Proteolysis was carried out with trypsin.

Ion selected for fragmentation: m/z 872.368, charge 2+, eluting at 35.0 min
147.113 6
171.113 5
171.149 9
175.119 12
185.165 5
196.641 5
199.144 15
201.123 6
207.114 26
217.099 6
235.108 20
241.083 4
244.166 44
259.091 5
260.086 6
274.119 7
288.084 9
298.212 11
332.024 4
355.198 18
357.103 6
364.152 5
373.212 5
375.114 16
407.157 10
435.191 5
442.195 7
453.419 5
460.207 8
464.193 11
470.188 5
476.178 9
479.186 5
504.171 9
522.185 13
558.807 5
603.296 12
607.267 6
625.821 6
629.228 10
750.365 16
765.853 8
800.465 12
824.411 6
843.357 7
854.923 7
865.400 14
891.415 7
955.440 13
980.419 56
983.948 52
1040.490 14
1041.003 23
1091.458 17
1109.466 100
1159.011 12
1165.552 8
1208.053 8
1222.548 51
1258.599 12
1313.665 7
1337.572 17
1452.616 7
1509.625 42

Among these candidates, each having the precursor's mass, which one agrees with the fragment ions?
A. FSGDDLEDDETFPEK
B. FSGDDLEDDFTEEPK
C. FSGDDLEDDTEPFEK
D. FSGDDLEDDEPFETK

B fits best.

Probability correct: 0.99
Annotated peaks:
1109.466	y9
980.419	y8
1222.548	y10
244.166	y2
1509.625	y13
207.114	a2
235.108	b2
355.198	y3-H2O
1337.572	y11
1091.458	y9-H2O
750.365	y6
375.114	SGDD internal
865.400	y7
522.185	b5
603.296	y5
407.157	b4
504.171	b5-H2O
288.084	GDD internal
274.119	b3-H2O
1452.616	y12
260.086	SGD internal
217.099	b2-H2O
147.113	y1
364.152	DFT internal
259.091	EE internal
373.212	y3
241.083	EE-H2O internal